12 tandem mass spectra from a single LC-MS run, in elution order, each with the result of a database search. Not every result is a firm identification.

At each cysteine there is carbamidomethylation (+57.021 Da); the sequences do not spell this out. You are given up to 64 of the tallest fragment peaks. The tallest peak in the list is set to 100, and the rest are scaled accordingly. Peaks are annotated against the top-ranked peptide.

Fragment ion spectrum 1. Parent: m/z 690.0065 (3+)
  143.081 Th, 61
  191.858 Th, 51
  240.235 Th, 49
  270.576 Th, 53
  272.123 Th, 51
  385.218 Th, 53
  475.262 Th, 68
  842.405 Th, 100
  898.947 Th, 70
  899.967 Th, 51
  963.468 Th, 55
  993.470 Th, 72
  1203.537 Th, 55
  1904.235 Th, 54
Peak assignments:
m/z 475.26: y5
m/z 842.41: y17²⁺
m/z 898.95: y18²⁺
m/z 963.47: y19²⁺
m/z 143.08: b2
m/z 272.12: b3
Interpretation: AAELAGRPVPASQDDDGAATR
Assignment confidence: 90%
Modifications: none | Formula: C84H138N28O33 | Precursor error: -0.2 ppm | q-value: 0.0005 | Protein: Actin cytoskeleton-regulatory complex protein PAN1 (ASPBRDRAFT_59463, A0A1L9U4R9) | Protein positions: 794-814

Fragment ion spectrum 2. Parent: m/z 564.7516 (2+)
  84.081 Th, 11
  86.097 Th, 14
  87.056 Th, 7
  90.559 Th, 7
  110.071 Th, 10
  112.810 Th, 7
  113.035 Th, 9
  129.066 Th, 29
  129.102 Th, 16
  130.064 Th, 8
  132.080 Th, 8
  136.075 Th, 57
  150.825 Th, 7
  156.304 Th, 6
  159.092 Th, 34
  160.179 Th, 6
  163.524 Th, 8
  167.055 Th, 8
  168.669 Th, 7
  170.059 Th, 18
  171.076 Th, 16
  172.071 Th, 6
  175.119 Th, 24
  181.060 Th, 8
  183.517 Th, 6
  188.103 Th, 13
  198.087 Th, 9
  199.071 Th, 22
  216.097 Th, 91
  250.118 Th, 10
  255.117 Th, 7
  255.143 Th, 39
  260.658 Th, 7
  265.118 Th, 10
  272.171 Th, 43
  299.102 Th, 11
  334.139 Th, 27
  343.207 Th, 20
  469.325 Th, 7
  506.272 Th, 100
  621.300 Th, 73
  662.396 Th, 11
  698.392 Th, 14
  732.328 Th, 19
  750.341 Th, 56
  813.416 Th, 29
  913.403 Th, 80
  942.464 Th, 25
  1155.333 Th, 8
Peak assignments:
m/z 175.12: y1
m/z 272.17: y2
m/z 343.21: y3
m/z 506.27: y4
m/z 621.30: y5
m/z 750.34: y6
m/z 913.40: y7
m/z 216.10: b2
m/z 255.14: y2-NH3
m/z 732.33: y6-H2O
m/z 198.09: b2-H2O
m/z 199.07: b2-NH3
m/z 188.10: a2
m/z 87.06: imm(N)
m/z 136.08: imm(Y)
Interpretation: TNYEDYAPR
Assignment confidence: 99%
Modifications: none | Formula: C49H69N13O18 | Precursor error: +0.3 ppm | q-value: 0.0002 | Protein: Multicopper oxidase (ASPBRDRAFT_197903, A0A1L9UEW8) | Protein positions: 133-141

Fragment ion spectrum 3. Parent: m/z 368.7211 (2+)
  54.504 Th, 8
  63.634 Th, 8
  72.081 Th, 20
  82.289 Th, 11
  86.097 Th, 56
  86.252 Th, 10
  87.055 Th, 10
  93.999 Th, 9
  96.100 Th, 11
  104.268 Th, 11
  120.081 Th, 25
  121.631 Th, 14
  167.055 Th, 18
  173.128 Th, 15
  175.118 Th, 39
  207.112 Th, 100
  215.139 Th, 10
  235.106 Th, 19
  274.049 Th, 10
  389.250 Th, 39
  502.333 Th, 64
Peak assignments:
m/z 389.25: y4
m/z 502.33: y5
m/z 235.11: b2
m/z 207.11: a2
m/z 86.10: imm(L/I)
m/z 120.08: imm(F)
Interpretation: SFLGKGK
Assignment confidence: 75%
Not ruled out: something unlisted (25%)

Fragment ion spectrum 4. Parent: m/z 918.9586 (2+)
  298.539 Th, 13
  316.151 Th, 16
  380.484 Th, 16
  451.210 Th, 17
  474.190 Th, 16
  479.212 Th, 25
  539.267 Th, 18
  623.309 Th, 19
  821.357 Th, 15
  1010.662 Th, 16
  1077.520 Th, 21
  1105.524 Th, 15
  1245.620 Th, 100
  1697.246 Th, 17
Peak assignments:
m/z 1077.52: y9
m/z 539.27: y9²⁺
m/z 1245.62: y11
m/z 623.31: y11²⁺
m/z 316.15: b3
m/z 479.21: b4
Interpretation: LSDYIPAPYKNEEAAR
Assignment confidence: 90%
Modifications: none | Formula: C82H125N21O27 | Precursor error: -1.5 ppm | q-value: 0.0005 | Protein: quinol--cytochrome-c reductase (ASPBRDRAFT_40102, A0A1L9UTA2) | Protein positions: 33-48

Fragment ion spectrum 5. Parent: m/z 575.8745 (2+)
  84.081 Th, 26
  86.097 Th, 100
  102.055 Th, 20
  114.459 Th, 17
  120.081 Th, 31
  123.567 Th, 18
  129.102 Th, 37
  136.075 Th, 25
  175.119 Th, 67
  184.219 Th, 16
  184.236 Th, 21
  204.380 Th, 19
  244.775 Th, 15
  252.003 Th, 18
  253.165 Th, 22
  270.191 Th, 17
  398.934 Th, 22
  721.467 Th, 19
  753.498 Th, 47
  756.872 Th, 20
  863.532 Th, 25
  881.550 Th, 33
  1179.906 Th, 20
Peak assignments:
m/z 175.12: y1
m/z 753.50: y7
m/z 881.55: y8
m/z 270.19: b2
m/z 721.47: b6
m/z 863.53: b8
m/z 253.17: b2-NH3
m/z 86.10: imm(L/I)
Interpretation: IRQPLLAALR
Assignment confidence: 99%
Modifications: none | Formula: C52H95N17O12 | Precursor error: -0.1 ppm | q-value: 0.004 | Protein: PCI domain-containing protein (ASPBRDRAFT_112510, A0A1L9V346) | Protein positions: 332-341

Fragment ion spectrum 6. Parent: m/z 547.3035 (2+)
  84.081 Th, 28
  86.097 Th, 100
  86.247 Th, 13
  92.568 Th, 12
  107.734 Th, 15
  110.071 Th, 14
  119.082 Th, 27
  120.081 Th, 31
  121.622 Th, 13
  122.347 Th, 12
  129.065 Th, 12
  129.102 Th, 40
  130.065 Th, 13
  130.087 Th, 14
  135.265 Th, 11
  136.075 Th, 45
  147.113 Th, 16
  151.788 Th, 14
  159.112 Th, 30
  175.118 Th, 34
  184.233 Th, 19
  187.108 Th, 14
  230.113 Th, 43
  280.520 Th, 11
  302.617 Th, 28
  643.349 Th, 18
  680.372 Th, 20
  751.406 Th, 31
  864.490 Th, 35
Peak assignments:
m/z 175.12: y1
m/z 680.37: y6
m/z 751.41: y7
m/z 864.49: y8
m/z 230.11: b2
m/z 129.07: AG internal
m/z 86.10: imm(L/I)
m/z 136.08: imm(Y)
Interpretation: TQLAGYLTAR
Assignment confidence: 90%
Modifications: none | Formula: C48H80N14O15 | Precursor error: -0.3 ppm | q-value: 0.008 | Protein: Nucleolar protein 58 (ASPBRDRAFT_116204, A0A1L9UW21) | Protein positions: 272-281

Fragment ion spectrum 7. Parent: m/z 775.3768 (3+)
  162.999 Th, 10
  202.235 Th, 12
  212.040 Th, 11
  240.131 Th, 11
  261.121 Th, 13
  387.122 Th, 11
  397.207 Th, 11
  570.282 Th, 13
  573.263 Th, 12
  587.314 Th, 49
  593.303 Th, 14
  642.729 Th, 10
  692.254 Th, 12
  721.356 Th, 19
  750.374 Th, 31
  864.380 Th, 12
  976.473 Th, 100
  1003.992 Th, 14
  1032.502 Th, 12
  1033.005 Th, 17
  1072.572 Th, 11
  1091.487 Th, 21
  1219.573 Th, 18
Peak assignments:
m/z 587.31: y5
m/z 750.37: y6
m/z 976.47: y8
m/z 1091.49: y9
m/z 1219.57: y10
m/z 1003.99: y17²⁺
m/z 1032.50: y18²⁺
m/z 261.12: b2
m/z 864.38: b8
m/z 570.28: y5-NH3
m/z 573.26: PGPSYA internal
m/z 1033.01: y18²⁺ iso1
Interpretation: YPGPSYAQIQKDPEYPESVR
Assignment confidence: 90%
Modifications: none | Formula: C105H154N26O34 | Precursor error: -1.5 ppm | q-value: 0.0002 | Protein: BTB domain transcription factor (ASPBRDRAFT_178093, A0A1L9UKB6) | Protein positions: 534-553

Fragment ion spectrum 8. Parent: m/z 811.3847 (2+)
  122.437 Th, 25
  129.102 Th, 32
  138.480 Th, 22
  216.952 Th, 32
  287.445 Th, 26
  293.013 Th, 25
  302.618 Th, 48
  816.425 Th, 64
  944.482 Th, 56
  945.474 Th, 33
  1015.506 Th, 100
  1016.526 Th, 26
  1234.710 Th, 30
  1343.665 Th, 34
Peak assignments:
m/z 816.43: y8
m/z 944.48: y10
m/z 1015.51: y11
m/z 1343.67: y14
Interpretation: FMNDVAGAPELGTSGR
Assignment confidence: 90%
Modifications: none | Formula: C68H108N20O24S | Precursor error: -1.1 ppm | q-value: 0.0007 | Protein: NADH-ubiquinone oxidoreductase 78 kDa subunit, mitochondrial (ASPBRDRAFT_131030, A0A1L9UC52) | Protein positions: 189-204

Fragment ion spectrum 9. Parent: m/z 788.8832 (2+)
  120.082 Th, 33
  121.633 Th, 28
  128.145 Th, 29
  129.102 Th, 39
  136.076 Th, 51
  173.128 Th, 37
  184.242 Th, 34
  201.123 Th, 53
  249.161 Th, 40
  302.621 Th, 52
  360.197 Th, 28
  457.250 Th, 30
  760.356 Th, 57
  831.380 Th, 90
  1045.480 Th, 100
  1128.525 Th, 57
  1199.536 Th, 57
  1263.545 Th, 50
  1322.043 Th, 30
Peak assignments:
m/z 457.25: y3
m/z 760.36: y6
m/z 831.38: y7
m/z 1045.48: y9
m/z 1263.55: y11
m/z 201.12: b2
m/z 129.10: y1-H2O
m/z 1128.53: y10-CH4SO
m/z 173.13: a2
m/z 120.08: imm(F)
m/z 136.08: imm(Y)
Interpretation: ISIAM[+15.9949]DVASSEFYK
Assignment confidence: 90%
Modifications: oxidation on M5 | Formula: C70H109N15O24S | Precursor error: +1.8 ppm | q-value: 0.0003 | Protein: Enolase (ASPBRDRAFT_129036, A0A1L9UGE4) | Protein positions: 241-254

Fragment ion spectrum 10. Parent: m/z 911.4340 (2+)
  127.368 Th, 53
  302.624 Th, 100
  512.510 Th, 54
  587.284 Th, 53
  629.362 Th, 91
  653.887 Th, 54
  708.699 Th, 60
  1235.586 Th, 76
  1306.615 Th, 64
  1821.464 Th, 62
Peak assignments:
m/z 629.36: y6
m/z 1235.59: y11
m/z 1306.62: y12
m/z 587.28: b6
Interpretation: VGDPFADDTFQGPQVTK
Assignment confidence: 60%
Not ruled out: something unlisted (40%)

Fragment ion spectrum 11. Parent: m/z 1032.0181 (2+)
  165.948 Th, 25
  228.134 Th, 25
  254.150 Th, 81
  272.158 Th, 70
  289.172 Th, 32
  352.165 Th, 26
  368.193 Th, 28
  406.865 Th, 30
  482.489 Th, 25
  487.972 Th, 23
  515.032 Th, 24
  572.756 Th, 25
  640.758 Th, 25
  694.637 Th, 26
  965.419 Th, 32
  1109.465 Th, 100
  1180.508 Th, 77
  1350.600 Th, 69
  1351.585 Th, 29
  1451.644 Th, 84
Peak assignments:
m/z 965.42: y9
m/z 1109.47: y11
m/z 1180.51: y12
m/z 1350.60: y14
m/z 1451.64: y15
m/z 272.16: b3
m/z 254.15: b3-H2O
m/z 228.13: IN internal
Interpretation: ASLINLTGLAGSSNTTGDDQK
Assignment confidence: 90%
Modifications: none | Formula: C84H143N25O35 | Precursor error: +1.8 ppm | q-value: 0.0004 | Protein: Fructose-1,6-bisphosphatase (ASPBRDRAFT_126596, A0A1L9UH61) | Protein positions: 63-83

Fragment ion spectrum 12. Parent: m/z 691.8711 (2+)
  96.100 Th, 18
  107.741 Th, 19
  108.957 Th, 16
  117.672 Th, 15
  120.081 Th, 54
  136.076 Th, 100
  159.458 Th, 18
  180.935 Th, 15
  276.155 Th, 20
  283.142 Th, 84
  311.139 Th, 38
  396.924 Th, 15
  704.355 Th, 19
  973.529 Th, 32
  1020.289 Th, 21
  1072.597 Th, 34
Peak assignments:
m/z 276.16: y2
m/z 704.36: y5
m/z 973.53: y8
m/z 1072.60: y9
m/z 311.14: b2
m/z 283.14: a2
m/z 120.08: imm(F)
m/z 136.08: imm(Y)
Interpretation: YFVGVLEWLEK
Assignment confidence: 90%
Modifications: none | Formula: C69H99N13O17 | Precursor error: -0.4 ppm | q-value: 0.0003 | Protein: Rieske domain-containing protein (ASPBRDRAFT_43625, A0A1L9UKJ0) | Protein positions: 204-214

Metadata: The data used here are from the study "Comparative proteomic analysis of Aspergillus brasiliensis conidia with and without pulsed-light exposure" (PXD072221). The sample analysed here came from Aspergillus brasiliensis CBS 101740. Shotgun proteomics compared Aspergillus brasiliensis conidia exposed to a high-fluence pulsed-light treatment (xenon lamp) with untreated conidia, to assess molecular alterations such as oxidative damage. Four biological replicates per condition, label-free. Recorded for this sample: strain: CBS 101740; material: conidia; treatment: pulsed light; dose: 1.24 J/cm2. Proteins were digested with trypsin. Instrument: Q Exactive HF.